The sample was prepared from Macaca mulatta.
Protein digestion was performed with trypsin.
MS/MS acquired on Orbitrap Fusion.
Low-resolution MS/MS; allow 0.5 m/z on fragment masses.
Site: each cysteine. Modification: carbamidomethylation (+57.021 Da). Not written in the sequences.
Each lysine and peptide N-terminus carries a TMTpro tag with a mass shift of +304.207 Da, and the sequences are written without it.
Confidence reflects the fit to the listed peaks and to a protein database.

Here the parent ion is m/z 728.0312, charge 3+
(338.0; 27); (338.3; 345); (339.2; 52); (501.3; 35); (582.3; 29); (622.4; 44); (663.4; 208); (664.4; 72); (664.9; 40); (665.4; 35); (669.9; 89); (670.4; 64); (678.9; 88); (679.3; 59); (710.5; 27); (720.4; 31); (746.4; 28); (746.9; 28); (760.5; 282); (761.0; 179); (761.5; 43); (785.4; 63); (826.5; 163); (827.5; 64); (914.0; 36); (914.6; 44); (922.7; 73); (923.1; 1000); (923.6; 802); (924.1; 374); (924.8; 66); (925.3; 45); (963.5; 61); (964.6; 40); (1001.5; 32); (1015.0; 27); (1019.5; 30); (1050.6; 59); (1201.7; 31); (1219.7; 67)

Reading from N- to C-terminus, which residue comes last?
Arginine, i.e. R.

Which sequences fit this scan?
TSEYFSLSHYPLDYR (prob. 99%)

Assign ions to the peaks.
338.3 (y2) | 663.4 (y5) | 826.5 (y6) | 963.5 (y7) | 1050.6 (y8) | 582.3 (y9++) | 622.4 (b3) | 785.4 (b4) | 1019.5 (b6) | 1219.7 (b8) | 678.9 (b9++) | 760.5 (b10++) | 923.1 (b13++) | 1001.5 (b6-H2O) | 1201.7 (b8-H2O) | 669.9 (b9-H2O++) | 914.0 (b13-H2O++) | 664.4 (y5 M+1) | 827.5 (y6 M+1) | 964.6 (y7 M+1)

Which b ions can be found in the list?
b3, b4, b6, b8, b9, b10 and b13.